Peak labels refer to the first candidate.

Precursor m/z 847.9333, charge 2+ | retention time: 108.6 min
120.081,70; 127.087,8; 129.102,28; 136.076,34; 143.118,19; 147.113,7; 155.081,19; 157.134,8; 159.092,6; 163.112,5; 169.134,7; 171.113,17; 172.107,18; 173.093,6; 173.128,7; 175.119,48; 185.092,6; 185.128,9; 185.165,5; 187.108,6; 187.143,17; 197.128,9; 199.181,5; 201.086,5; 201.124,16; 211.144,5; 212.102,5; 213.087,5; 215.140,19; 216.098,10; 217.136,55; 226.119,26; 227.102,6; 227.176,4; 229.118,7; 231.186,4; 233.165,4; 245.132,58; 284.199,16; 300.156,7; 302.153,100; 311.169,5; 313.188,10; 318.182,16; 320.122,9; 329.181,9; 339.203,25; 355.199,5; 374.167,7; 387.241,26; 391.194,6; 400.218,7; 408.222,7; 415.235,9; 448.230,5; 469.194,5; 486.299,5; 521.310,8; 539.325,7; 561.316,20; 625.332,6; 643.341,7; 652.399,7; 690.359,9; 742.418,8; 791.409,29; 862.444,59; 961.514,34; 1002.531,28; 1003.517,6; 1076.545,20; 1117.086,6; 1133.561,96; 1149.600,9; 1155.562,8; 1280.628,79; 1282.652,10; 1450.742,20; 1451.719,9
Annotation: y1 +R (175.119), y3 +C[+57.0215]I (448.230), y4 +L (561.316), y5 +E (690.359), y6 +T (791.409), y7 +A (862.444), y8 +V (961.514), y9 +D (1076.545), y10 +G (1133.561), y11 +F (1280.628), y13 +GL (1450.742), b2 +ML (245.132), b3 +G (302.153), b4 +L (415.235), a2 (217.136), a4 (387.241), int. LG-CO (143.118), int. AT-H2O (155.081), int. LG (171.113), int. AT (173.093), int. LGL (284.199), int. GLF (318.182), int. FGD (320.122), imm F (120.081)
ID: MLGLFGDVATELC[+57.0215]IR
Certainty: high, 99%
Mods: carbamidomethylation on C13
Elemental formula: C74H123N19O22S2
Bond coverage: 12 of 14
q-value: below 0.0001
From protein: Beta-alanyl-CoA:ammonia lyase (MXAN_4385, Q1D465)
Precursor neutral mass: 1693.852 Da
Order not shown by the fragments: M1-L2, C13-I14

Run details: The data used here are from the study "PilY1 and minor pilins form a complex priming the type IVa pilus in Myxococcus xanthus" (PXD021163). Taxon: Myxococcus xanthus DK 1622. Sample conditions: strain: DK1622 derivative. The digesting enzyme was trypsin. MS used: Q Exactive.